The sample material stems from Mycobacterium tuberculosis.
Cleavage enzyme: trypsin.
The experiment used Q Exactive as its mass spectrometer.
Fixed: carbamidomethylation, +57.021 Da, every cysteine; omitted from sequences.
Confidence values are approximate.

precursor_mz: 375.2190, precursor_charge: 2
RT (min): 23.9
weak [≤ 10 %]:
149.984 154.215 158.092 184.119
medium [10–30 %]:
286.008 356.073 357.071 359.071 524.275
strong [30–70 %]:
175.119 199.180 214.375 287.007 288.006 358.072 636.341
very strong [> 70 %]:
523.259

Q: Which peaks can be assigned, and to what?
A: 175.119 y1+ +R, 523.259 y5+, 636.341 y6+ +L, 158.092 y1-NH3+, 199.180 a2+

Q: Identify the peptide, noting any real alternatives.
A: LLGAGYR (prob. 95%)

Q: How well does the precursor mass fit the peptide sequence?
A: With a calculated m/z of 375.2189, the error comes to +0.4 ppm.

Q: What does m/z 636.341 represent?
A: mz=636.341; ion=y6+; description=the last 6 residues (LGAGYR), charge 1+

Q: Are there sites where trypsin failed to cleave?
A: There are none.

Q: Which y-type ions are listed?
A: y1, y5 and y6.